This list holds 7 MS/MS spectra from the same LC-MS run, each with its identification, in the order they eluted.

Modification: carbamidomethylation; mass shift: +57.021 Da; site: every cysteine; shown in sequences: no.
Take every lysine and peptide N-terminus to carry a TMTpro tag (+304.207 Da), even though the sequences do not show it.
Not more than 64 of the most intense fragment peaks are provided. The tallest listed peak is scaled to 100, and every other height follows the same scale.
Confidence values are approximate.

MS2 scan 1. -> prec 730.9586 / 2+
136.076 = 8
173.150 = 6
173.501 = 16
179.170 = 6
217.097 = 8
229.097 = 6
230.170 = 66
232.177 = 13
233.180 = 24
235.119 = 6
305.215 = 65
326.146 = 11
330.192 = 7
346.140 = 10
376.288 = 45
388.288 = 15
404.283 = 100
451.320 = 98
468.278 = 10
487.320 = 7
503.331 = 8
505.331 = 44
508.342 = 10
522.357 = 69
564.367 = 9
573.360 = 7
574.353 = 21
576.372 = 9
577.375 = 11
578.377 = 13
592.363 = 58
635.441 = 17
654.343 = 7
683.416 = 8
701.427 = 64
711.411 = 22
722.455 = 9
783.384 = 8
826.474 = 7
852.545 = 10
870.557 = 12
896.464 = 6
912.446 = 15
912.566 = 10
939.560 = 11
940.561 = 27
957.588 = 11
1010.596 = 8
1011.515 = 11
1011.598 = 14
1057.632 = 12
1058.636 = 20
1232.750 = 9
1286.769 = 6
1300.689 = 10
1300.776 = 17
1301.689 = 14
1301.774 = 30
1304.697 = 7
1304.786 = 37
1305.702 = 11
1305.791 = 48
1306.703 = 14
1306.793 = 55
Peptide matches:
1) VTSHPLAK, 0.99
Backbone bonds with an ion: 6 of 7; Neutral mass: 1459.903 Da
Assigned peaks: 404.283 -> b1 | 451.320 -> y1 | 522.357 -> y2 | 305.215 -> cleaved tag | 592.363 -> b3 | 376.288 -> a1 | 505.331 -> b2 | 711.411 -> b4-H2O | 574.353 -> b3-H2O | 635.441 -> y3 | 1057.632 -> y7 | 939.560 -> b6 | 326.146 -> int. TSH | 564.367 -> a3 | 1010.596 -> b7 | 826.474 -> b5 | 487.320 -> b2-H2O

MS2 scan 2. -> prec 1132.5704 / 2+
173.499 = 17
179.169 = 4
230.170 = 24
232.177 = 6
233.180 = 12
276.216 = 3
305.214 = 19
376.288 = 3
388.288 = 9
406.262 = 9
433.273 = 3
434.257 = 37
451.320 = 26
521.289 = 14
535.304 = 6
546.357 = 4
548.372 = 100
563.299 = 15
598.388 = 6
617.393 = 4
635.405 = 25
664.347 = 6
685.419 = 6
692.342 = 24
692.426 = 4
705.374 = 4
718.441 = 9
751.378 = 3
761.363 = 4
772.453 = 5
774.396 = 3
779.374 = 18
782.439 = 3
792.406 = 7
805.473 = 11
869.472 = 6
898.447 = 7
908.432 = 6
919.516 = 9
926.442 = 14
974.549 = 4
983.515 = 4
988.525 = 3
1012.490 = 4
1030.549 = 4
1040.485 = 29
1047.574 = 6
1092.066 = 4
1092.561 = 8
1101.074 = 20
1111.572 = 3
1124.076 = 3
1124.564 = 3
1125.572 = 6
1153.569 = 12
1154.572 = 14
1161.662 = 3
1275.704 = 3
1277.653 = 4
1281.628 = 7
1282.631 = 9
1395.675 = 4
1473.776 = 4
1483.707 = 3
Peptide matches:
1) EEESFNIQNSM(ox)SPK, 0.99
Backbone bonds with an ion: 13 of 13; Neutral mass: 2263.126 Da
Assigned peaks: 548.372 -> y2 | 434.257 -> b1 | 1040.485 -> b6 | 451.320 -> y1 | 635.405 -> y3 | 692.342 -> b3 | 305.214 -> cleaved tag | 779.374 -> b4 | 563.299 -> b2 | 1154.572 -> b7 M+1 | 926.442 -> b5 | 1153.569 -> b7 | 805.473 -> y5-CH4SO | 406.262 -> a1 | 718.441 -> y4-CH4SO | 919.516 -> y6-CH4SO | 1282.631 -> b8 M+1 | 1281.628 -> b8 | 898.447 -> a5 | 664.347 -> a3 | 869.472 -> y5 | 1125.572 -> a7 | 1047.574 -> y7-CH4SO | 908.432 -> b5-H2O | 535.304 -> a2 | 1395.675 -> b9 | 1012.490 -> a6 | 983.515 -> y6 | 761.363 -> b4-H2O | 617.393 -> y3-H2O | 782.439 -> y4 | 751.378 -> a4 | 1111.572 -> y7

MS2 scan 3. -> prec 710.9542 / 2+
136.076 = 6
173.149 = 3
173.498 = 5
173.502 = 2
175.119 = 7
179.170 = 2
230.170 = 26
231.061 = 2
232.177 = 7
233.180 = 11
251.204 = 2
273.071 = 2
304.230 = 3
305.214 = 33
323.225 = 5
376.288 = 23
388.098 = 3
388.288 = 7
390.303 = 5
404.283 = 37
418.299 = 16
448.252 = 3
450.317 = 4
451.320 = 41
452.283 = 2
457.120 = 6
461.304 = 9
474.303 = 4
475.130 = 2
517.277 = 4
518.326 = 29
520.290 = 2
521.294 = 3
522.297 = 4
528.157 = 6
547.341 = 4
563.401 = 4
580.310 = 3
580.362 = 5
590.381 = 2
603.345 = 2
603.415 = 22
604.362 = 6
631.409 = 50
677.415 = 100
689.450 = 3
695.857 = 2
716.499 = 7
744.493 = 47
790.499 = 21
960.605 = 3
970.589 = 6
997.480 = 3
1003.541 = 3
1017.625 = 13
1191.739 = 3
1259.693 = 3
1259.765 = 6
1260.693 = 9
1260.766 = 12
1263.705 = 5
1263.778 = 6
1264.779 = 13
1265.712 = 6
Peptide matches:
1) VGGILPEK, 0.99
Backbone bonds with an ion: 7 of 7; Neutral mass: 1419.894 Da
Assigned peaks: 677.415 -> y3 | 631.409 -> b4 | 744.493 -> b5 | 451.320 -> y1 | 404.283 -> b1 | 305.214 -> cleaved tag | 518.326 -> b3 | 376.288 -> a1 | 603.415 -> a4 | 790.499 -> y4 | 1017.625 -> y7 | 461.304 -> b2 | 716.499 -> a5 | 970.589 -> b7 | 580.362 -> y2 | 960.605 -> y6

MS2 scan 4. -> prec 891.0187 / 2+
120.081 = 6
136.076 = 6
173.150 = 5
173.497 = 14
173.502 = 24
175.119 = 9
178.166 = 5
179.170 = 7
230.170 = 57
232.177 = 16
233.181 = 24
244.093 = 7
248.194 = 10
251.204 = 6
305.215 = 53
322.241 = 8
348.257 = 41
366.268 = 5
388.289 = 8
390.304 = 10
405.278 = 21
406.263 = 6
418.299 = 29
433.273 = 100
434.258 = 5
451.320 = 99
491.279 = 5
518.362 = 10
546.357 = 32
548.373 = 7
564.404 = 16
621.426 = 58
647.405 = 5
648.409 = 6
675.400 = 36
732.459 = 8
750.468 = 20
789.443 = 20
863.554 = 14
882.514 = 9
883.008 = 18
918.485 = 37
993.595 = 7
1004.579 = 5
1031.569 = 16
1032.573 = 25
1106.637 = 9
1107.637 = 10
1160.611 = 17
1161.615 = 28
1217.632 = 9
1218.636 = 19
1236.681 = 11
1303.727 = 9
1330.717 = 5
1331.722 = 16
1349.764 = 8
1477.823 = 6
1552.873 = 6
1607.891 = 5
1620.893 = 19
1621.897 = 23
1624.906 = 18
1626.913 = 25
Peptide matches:
1) QLENELEGLK, 0.99
Backbone bonds with an ion: 9 of 9; Neutral mass: 1780.023 Da
Assigned peaks: 433.273 -> b1 | 451.320 -> y1 | 621.426 -> y3 | 305.215 -> cleaved tag | 918.485 -> b5 | 675.400 -> b3 | 546.357 -> b2 | 405.278 -> a1 | 789.443 -> b4 | 750.468 -> y4 | 1160.611 -> b7 | 564.404 -> y2 | 1031.569 -> b6 | 863.554 -> y5 | 518.362 -> a2 | 1107.637 -> y7 M+1 | 1217.632 -> b8 | 1106.637 -> y7 | 732.459 -> y4-H2O | 244.093 -> int. EN | 647.405 -> a3 | 1330.717 -> b9

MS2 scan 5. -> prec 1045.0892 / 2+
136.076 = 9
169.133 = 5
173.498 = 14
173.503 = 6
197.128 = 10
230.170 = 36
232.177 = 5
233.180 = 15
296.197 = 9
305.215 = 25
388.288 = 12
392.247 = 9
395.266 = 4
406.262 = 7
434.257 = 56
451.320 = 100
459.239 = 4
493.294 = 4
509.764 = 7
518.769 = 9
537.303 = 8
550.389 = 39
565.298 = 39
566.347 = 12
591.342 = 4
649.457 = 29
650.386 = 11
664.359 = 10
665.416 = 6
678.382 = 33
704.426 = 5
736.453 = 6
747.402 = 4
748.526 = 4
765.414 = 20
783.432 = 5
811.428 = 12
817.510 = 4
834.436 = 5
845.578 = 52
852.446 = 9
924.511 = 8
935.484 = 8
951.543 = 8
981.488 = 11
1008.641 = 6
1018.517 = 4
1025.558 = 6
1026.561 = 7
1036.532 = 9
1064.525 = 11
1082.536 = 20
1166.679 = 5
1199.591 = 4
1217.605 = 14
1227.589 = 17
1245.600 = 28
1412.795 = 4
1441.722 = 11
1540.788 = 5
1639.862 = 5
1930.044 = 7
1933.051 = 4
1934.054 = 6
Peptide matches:
1) STGNFLTLSQAVDK, 0.99
Backbone bonds with an ion: 11 of 13; Neutral mass: 2088.164 Da
Assigned peaks: 451.320 -> y1 | 305.215 -> cleaved tag | 566.347 -> y2 | 811.428 -> b5 | 664.359 -> b4 | 392.247 -> b1 | 924.511 -> b6 | 951.543 -> y6 | 1026.561 -> b7 M+1 | 665.416 -> y3 | 1025.558 -> b7 | 736.453 -> y4 | 783.432 -> a5 | 493.294 -> b2

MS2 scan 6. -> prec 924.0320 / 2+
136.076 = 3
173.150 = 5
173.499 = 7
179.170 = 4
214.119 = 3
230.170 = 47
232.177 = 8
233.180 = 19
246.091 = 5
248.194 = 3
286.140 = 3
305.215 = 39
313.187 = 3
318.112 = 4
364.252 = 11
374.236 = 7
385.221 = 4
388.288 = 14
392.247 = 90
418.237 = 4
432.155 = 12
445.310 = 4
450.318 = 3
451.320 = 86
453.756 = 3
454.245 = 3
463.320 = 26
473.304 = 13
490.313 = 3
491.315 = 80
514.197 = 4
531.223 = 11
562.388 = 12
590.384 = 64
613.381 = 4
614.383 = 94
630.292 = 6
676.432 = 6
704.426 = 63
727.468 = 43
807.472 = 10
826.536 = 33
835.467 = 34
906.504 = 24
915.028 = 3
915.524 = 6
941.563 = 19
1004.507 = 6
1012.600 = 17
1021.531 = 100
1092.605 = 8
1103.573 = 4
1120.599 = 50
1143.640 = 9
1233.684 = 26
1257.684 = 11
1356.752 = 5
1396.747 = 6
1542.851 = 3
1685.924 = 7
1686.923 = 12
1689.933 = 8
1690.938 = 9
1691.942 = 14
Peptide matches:
1) SVVNMADVIYK, 0.99
Backbone bonds with an ion: 10 of 10; Neutral mass: 1846.049 Da
Assigned peaks: 1021.531 -> b7 | 614.383 -> y2 | 392.247 -> b1 | 451.320 -> y1 | 491.315 -> b2 | 590.384 -> b3 | 704.426 -> b4 | 1120.599 -> b8 | 727.468 -> y3 | 305.215 -> cleaved tag | 835.467 -> b5 | 826.536 -> y4 | 1233.684 -> b9 | 463.320 -> a2 | 906.504 -> b6 | 941.563 -> y5 | 1012.600 -> y6 | 473.304 -> b2-H2O | 432.155 -> int. NMAD | 562.388 -> a3 | 364.252 -> a1 | 1257.684 -> y8 | 807.472 -> a5 | 1143.640 -> y7 | 1092.605 -> a8 | 1396.747 -> b10 | 915.524 -> precursor-NH3^2+ | 676.432 -> a4 | 1004.507 -> b7-NH3 | 1356.752 -> y9 | 246.091 -> int. NM | 318.112 -> int. MAD | 1103.573 -> b8-NH3 | 915.028 -> precursor-H2O^2+ | 214.119 -> int. VN | 313.187 -> int. VVN | 286.140 -> int. ADV | 136.076 -> immonium Y

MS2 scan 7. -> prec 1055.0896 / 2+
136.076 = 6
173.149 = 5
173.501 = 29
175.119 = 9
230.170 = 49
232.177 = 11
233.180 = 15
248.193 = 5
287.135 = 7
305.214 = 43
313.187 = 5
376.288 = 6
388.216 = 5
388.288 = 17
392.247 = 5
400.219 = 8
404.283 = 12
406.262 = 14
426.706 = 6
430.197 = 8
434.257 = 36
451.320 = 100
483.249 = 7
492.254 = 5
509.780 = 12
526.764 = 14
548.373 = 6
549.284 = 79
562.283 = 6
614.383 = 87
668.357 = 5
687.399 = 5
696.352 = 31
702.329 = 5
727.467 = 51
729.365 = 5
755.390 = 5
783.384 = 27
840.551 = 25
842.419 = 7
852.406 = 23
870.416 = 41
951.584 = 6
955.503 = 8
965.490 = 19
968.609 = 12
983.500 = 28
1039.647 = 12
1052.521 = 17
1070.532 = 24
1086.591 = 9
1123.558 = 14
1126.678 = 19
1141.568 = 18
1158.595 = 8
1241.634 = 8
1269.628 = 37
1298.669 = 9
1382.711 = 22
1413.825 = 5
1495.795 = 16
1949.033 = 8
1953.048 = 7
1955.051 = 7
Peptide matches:
1) EDFSSLSAQLLYK, 0.99
Backbone bonds with an ion: 12 of 12; Neutral mass: 2108.165 Da
Assigned peaks: 451.320 -> y1 | 614.383 -> y2 | 549.284 -> b2 | 727.467 -> y3 | 305.214 -> cleaved tag | 870.416 -> b5 | 1269.628 -> b9 | 434.257 -> b1 | 696.352 -> b3 | 983.500 -> b6 | 783.384 -> b4 | 840.551 -> y4 | 1070.532 -> b7 | 852.406 -> b5-H2O | 1382.711 -> b10 | 965.490 -> b6-H2O | 1126.678 -> y7 | 1141.568 -> b8 | 1052.521 -> b7-H2O | 1495.795 -> b11 | 1123.558 -> b8-H2O | 406.262 -> a1 | 1039.647 -> y6 | 968.609 -> y5 | 1241.634 -> a9 | 955.503 -> a6 | 400.219 -> int. LSAQ | 842.419 -> a5 | 287.135 -> int. SAQ | 951.584 -> y5-NH3 | 136.076 -> immonium Y | 313.187 -> int. AQL | 755.390 -> a4 | 668.357 -> a3 | 1413.825 -> y10

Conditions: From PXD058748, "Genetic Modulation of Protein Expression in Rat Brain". Biological source: Rattus norvegicus. Sample conditions: material: whole brain. The proteins underwent trypsin digestion. Instrument and fragmentation method: Orbitrap Fusion, HCD.